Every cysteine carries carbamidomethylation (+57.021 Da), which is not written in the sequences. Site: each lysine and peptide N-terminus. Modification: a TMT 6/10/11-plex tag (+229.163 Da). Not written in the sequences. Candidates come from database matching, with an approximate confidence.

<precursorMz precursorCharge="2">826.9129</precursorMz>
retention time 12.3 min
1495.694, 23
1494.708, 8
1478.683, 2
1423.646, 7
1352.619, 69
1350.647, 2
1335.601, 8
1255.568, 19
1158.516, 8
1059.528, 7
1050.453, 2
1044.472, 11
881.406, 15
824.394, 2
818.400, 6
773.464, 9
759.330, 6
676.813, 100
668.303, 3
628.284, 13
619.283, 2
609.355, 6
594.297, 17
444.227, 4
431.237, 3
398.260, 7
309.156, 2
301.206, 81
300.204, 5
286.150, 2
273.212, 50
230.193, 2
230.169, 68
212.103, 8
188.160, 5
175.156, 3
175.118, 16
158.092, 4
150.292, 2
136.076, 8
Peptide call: APPNYGTEYQQR
Est. probability: 0.99
Modified residues: only the fixed ones; Monoisotopic mass: 1651.8157 Da; Matched intensity: 87%; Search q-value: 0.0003; Order not fixed by the main ion series: T7-E8
Ion assignments:
1495.694, 23 "none"
1494.708, 8 "none"
1478.683, 2 "none"
1423.646, 7 "none"
1352.619, 69 "y11"
1350.647, 2 "b10"
1335.601, 8 "y11-NH3"
1255.568, 19 "y10"
1158.516, 8 "y9"
1059.528, 7 "b8"
1050.453, 2 "none"
1044.472, 11 "y8"
881.406, 15 "y7"
824.394, 2 "y6"
818.400, 6 "prec-NH3++"
773.464, 9 "none"
759.330, 6 "none"
676.813, 100 "y11++"
668.303, 3 "y11-NH3++"
628.284, 13 "y10++"
619.283, 2 "y10-H2O++"
609.355, 6 "b4"
594.297, 17 "y4"
444.227, 4 "none"
431.237, 3 "y3"
398.260, 7 "b2"
309.156, 2 "PPN internal"
301.206, 81 "b1"
300.204, 5 "none"
286.150, 2 "y2-NH3"
273.212, 50 "a1"
230.193, 2 "none"
230.169, 68 "intact tag"
212.103, 8 "PN internal"
188.160, 5 "none"
175.156, 3 "none"
175.118, 16 "y1"
158.092, 4 "y1-NH3"
150.292, 2 "none"
136.076, 8 "imm. Y"

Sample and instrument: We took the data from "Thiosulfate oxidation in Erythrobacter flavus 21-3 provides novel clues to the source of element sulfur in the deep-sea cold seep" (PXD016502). This sample is of Qipengyuania flava origin. Sample conditions: strain: 21-3; genome: CP032228; material: cells; genotype: wild type; medium: 2216E marine broth in artificial seawater. Digestion protease: trypsin. Instrument: Q Exactive Plus, HCD.